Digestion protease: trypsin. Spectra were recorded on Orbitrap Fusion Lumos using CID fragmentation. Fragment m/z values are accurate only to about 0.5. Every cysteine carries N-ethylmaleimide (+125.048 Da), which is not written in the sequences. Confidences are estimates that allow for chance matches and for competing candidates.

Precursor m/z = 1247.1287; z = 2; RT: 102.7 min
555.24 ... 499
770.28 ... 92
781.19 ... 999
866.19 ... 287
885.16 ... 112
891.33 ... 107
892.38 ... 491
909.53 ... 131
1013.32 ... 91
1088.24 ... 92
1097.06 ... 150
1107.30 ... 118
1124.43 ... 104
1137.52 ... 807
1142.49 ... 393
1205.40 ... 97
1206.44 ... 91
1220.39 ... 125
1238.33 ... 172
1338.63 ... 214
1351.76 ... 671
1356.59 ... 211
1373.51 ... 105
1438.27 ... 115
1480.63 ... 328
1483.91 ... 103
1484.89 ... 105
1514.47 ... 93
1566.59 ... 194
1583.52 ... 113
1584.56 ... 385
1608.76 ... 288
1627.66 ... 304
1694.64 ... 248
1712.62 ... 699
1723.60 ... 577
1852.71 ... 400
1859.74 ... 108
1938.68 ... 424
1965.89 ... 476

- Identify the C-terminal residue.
  Lysine [K].

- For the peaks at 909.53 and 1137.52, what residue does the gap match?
  The observed gap, 227.99, agrees with the residue mass of cysteine (C) with N-ethylmaleimide, 228.06.

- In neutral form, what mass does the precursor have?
  Subtract 1.00728 from the m/z and multiply the result by 2: 2492.243 Da.

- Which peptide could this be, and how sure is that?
  GGSVQVLEDQELTCQPEPLVVK
Probability: 99%

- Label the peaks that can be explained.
  y5: 555.24
b8: 770.28
y7: 781.19
b9: 885.16
y8-H2O: 891.33
y8-NH3: 892.38
y8: 909.53
b10: 1013.32
y18^2: 1097.06
b11-H2O: 1124.43
y9: 1137.52
b11: 1142.49
y10-H2O: 1220.39
b13-H2O: 1338.63
y11: 1351.76
b13: 1356.59
y12: 1480.63
b14-H2O: 1566.59
b14: 1584.56
y13: 1608.76
b15-H2O: 1694.64
b15: 1712.62
y14: 1723.60
y15: 1852.71
b17: 1938.68
y16: 1965.89

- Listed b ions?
  b8, b9, b10, b11, b13, b14, b15 and b17.